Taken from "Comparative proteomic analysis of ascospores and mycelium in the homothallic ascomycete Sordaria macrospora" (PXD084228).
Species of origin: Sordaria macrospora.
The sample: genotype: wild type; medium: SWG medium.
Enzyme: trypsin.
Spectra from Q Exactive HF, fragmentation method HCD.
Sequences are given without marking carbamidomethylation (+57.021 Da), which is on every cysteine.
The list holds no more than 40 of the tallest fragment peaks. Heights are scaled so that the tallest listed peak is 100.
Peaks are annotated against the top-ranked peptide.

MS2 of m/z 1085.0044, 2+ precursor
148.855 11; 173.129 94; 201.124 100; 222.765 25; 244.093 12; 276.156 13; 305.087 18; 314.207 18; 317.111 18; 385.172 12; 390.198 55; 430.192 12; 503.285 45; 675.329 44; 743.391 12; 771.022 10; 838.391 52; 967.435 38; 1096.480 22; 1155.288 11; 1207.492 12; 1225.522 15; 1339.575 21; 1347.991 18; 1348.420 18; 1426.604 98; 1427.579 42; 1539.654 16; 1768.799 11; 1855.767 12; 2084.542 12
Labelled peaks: 276.16 is y2, 390.20 is y3, 503.29 is y4, 675.33 is y6, 838.39 is y7, 967.44 is y8, 1096.48 is y9, 1225.52 is y10, 1339.58 is y11, 1426.60 is y12, 1539.65 is y13, 1855.77 is y16, 201.12 is b2, 314.21 is b3, 743.39 is b7, 1207.49 is y10-H2O, 173.13 is a2, 244.09 is int. NE, 317.11 is int. SDN, 430.19 is int. LSDN
Assignment: SLLSDNLSNEEEYGDINEK (confidence 99%)
Modified residues: none
Molecular formula: C90H141N23O39
Theoretical neutral mass: 2167.9757 Da
Precursor error: +8.5 ppm
Cleavages seen: 13 of 18
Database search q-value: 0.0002
Source protein: NEDD8-activating enzyme E1 regulatory subunit (SMACR_03792, A0A8S9A5Z7)